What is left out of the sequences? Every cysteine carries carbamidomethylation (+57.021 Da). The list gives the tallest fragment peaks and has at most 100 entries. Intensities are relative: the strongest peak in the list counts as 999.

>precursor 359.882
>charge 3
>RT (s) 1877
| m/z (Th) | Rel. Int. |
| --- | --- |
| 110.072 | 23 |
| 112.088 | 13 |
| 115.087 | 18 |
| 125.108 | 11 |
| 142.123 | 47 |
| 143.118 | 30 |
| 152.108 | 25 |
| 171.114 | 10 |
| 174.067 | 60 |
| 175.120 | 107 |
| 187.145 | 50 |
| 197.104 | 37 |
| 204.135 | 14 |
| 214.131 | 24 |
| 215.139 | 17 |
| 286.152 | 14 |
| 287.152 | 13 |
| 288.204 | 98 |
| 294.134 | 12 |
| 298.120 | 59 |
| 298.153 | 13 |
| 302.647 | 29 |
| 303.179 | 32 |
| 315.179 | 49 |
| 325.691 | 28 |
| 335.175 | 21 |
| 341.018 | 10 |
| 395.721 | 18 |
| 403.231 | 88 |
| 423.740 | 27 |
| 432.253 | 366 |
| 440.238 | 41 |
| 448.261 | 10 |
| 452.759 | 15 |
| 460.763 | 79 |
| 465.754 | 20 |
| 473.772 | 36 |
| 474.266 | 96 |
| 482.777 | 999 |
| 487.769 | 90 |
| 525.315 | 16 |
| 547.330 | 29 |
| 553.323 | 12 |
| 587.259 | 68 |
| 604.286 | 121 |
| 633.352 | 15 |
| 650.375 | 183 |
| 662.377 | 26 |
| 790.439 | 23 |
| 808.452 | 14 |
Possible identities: {"LTGRPLHQR": "99%"}
Molecular formula: C46H80N18O12
Explained intensity: 66%
Bonds covered: 7 of 8
Organism: Homo sapiens
Neutral mass: 1076.624 Da
Order taken from the database: G3-R4
Assigned peaks:
175.120 → y1 +R
303.179 → y2 +Q
440.238 → y3 +H
553.323 → y4 +L
650.375 → y5 +P
325.691 → y5^2
432.253 → y7^2 +GR
482.777 → y8^2 +T
215.139 → b2 +LT
525.315 → b5 +GRP
286.152 → y2-NH3
633.352 → y5-NH3
423.740 → y7-NH3^2
473.772 → y8-H2O^2
474.266 → y8-NH3^2
187.145 → a2
214.131 → int. GR
315.179 → int. TGR
110.072 → imm. H
112.088 → imm. R-NH3

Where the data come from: Taxonomy: Homo sapiens. How were the ions fragmented? By HCD.